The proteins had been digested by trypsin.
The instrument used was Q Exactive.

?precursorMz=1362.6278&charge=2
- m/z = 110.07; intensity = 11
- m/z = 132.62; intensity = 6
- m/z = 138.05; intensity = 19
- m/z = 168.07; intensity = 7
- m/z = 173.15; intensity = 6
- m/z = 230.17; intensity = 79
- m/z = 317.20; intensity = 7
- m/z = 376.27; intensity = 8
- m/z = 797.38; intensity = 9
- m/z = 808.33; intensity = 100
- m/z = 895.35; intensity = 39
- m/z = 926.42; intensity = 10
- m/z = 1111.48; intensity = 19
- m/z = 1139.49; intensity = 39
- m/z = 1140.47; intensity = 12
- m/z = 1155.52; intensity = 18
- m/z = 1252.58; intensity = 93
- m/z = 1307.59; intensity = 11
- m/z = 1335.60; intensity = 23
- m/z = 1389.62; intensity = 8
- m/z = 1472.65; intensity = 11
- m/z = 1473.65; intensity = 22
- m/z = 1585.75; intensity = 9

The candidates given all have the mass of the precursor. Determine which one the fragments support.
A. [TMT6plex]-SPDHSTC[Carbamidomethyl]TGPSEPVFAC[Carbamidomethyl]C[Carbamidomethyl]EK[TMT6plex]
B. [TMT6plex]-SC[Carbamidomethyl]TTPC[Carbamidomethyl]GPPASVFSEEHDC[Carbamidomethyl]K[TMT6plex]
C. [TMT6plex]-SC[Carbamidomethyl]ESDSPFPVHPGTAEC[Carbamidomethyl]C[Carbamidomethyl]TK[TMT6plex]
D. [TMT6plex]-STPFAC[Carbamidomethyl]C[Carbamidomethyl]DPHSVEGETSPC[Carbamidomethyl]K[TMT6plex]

C.

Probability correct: 99%
Annotated peaks: 110.07 imm. H, 230.17 cleaved tag, 317.20 b1, 376.27 y1, 797.38 y4, 808.33 b5, 895.35 b6, 926.42 y5, 1111.48 a8, 1139.49 b8, 1155.52 y8, 1252.58 y9, 1335.60 b10, 1389.62 y10, 1472.65 b11, 1585.75 y12